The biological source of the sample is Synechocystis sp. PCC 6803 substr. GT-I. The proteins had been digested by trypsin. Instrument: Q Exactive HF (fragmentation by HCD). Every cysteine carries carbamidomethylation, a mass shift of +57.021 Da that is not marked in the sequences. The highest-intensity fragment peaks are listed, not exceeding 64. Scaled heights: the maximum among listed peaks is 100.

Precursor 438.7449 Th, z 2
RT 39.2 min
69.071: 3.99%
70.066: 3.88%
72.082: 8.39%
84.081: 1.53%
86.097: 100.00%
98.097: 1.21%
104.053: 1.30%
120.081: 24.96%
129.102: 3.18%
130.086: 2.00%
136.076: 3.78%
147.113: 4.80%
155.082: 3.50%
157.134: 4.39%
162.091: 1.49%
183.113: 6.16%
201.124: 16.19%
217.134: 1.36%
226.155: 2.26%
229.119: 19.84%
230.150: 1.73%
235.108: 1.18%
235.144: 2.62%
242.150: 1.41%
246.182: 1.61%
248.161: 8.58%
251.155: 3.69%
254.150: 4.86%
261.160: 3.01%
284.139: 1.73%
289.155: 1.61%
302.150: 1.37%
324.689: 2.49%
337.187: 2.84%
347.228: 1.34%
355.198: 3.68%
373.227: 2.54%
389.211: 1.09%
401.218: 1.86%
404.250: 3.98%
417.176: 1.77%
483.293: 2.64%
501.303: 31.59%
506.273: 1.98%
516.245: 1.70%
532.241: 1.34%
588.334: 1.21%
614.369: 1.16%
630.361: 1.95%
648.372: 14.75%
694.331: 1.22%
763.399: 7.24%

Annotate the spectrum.
  147.113 y1 +K
  248.161 y2 +T
  347.228 y3 +V
  404.250 y4 +G
  501.303 y5 +P
  251.155 y5^2
  648.372 y6 +F
  324.689 y6^2
  763.399 y7 +D
  229.119 b2 +ID
  129.102 y1-18
  130.086 y1-17
  230.150 y2-18
  483.293 y5-18
  242.150 y5-18^2
  630.361 y6-18
  201.124 a2
  155.082 PG internal
  254.150 PGV internal
  302.150 FPG internal
  355.198 PGVT internal
  401.218 FPGV internal
  417.176 DFPG internal
  70.066 imm(P)
  72.082 imm(V)
  84.081 imm(K-17)
  86.097 imm(L/I)
  120.081 imm(F)

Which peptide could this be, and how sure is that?
IDFPGVTK - near certain, 99%

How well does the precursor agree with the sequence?
A theoretical m/z of 438.7449 puts the error at 0.0 ppm.

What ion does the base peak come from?
That's imm(L/I) at m/z 86.097, in other words the immonium ion of leucine or isoleucine.

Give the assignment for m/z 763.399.
The ion observed at m/z 763.399 is y7. It represents the last 7 residues (DFPGVTK), charge 1+.